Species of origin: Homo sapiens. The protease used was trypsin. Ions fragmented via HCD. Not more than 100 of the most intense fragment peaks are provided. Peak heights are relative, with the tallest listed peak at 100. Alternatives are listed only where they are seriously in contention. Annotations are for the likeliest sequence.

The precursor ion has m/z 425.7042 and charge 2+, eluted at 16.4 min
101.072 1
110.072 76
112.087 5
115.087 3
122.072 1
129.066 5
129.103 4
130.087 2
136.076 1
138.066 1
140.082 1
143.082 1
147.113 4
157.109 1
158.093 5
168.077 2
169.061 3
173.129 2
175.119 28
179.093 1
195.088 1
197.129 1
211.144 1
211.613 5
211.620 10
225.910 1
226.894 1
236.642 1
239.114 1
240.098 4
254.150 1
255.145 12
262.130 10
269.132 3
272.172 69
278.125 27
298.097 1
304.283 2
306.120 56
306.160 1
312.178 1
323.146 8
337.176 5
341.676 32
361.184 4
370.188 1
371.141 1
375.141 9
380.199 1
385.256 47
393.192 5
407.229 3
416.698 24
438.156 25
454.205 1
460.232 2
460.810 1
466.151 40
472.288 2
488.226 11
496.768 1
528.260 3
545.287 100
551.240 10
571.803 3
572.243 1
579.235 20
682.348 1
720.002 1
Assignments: 545.287 = y4; 110.072 = Imm-H; 272.172 = y2; 306.120 = b3; 385.256 = y3; 466.151 = b4; 341.676 = y5++; 175.119 = y1; 278.125 = a3; 438.156 = a4; 416.698 = p-H2O++; 579.235 = b5; 255.145 = y2-NH3; 551.240 = a5; 112.087 = Imm-R-NH3; 158.093 = y1-NH3; 528.260 = y4-NH3; 169.061 = b2; 195.088 = internal GH; 101.072 = Imm-Q; 370.188 = y6++; 682.348 = y5; 298.097 = internal HC(cam); 211.144 = internal LP; 157.109 = y1-H2O
Possible sequences:
* (pyro)-QGHC(cam)LPR (confident)
Formula: C35H55N13O10S
Monoisotopic mass: 849.3916 Da
Precursor error: +2.7 ppm
Backbone bonds with an ion: 6 of 6
Source protein: Extracellular matrix organizing protein FRAS1 (FRAS1, Q86XX4)
Residues: 634-640
Taxon: Homo sapiens
Measured neutral mass: 849.394 Da
Residues whose order the peaks leave open: none